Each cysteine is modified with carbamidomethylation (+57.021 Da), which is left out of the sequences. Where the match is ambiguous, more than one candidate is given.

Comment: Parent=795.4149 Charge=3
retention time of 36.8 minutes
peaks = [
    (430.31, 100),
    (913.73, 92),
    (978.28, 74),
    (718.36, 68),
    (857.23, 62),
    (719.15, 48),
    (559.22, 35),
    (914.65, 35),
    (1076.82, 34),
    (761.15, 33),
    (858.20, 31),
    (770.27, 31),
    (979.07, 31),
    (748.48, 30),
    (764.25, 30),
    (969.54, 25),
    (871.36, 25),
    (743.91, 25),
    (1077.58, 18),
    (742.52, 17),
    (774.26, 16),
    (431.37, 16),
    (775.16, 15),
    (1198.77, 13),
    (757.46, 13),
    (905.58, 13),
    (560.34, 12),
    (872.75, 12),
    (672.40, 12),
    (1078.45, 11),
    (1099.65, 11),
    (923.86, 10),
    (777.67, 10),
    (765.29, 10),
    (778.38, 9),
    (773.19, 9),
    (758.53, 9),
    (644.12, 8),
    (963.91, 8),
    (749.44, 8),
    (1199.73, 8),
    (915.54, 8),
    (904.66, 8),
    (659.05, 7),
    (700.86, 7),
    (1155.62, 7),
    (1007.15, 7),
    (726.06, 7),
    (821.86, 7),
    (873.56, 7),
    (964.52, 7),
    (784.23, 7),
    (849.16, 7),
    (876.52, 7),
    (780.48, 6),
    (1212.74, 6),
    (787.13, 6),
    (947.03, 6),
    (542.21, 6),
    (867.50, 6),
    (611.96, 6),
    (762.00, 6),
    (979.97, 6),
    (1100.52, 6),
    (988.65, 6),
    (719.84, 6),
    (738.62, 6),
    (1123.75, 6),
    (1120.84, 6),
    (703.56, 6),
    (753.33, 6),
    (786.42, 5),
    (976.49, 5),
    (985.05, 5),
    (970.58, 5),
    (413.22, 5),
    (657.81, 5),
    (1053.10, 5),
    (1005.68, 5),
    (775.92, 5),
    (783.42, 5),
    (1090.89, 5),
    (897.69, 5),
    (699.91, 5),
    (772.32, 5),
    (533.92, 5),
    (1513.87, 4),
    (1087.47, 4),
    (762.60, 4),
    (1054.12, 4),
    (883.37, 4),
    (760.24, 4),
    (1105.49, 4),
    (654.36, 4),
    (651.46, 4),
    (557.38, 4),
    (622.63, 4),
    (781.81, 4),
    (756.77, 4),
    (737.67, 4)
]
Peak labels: 430.31 (y4+), 431.37 (y4+ iso1), 542.21 (y5-NH3+), 557.38 (b5+), 559.22 (y5+), 560.34 (y5+ iso1), 644.12 (b6+), 654.36 (y6-H2O+), 672.40 (y6+), 699.91 (y13++), 748.48 (b14-H2O++), 757.46 (b14++), 764.25 (y14++), 857.23 (b16++), 871.36 (y8+), 905.58 (y17-H2O++), 913.73 (b17++), 978.28 (b18++ or y18++), 1099.65 (b10+), 1100.52 (b10+ iso1), 1198.77 (b11+), 1199.73 (b11+ iso1), 1513.87 (b14+)
Potential peptides:
1. VIESQSVDQIVDTVQALEPGTR [0.99]
Calculated mass: 2383.2231 Da; Matched intensity: 42%; Organism: Eubacterium limosum; Order not shown by the fragments: V1-Q5, V7-D8, D12-V14, Q15-A16, P19-R22

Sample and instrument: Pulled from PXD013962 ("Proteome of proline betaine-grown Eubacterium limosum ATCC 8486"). Origin (species): Eubacterium limosum. Experimental condition: strain: ATCC 8486; material: cells; medium: defined medium with 50 mM proline betaine; treatment: growth substrate proline betaine. The protease used was trypsin. Instrument = Orbitrap Fusion. Fragment tolerance: 0.5 m/z.